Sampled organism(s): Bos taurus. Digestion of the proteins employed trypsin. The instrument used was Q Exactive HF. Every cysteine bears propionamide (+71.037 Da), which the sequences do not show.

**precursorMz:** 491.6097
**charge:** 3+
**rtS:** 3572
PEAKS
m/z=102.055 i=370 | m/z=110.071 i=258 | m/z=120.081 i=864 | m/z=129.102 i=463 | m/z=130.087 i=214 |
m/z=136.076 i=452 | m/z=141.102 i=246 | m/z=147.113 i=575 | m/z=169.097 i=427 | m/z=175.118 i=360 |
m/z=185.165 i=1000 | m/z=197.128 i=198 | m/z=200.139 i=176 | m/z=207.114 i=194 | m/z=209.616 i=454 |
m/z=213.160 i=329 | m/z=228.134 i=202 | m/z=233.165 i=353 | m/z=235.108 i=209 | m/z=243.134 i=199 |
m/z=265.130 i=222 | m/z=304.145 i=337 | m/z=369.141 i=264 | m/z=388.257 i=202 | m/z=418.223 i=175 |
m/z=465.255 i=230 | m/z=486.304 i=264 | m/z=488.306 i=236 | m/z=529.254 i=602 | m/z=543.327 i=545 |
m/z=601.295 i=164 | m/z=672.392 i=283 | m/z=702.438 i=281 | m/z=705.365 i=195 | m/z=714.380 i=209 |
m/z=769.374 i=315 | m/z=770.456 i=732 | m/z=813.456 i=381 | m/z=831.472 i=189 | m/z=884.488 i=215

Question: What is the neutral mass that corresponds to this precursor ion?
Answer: Multiplying (m/z − 1.00728) by 3 gives a neutral mass of 1471.807 Da.

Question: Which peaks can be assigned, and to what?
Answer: y1 147.11; y4 488.31; y6 702.44; y7 831.47; b2 304.15; b4 529.25; b4 2+ 265.13; y1-H2O 129.10; y1-NH3 130.09; b4-CH4SO 465.26; E immonium 102.06

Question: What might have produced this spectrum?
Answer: RM[Oxidation]PQLETLEIVK
ID confidence: 0.99

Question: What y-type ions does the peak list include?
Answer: y1, y4, y6 and y7.

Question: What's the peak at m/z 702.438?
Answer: The ion at m/z 702.438 is y6, corresponding to the last 6 residues (TLEIVK), charge 1+.

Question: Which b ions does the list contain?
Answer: b2 and b4.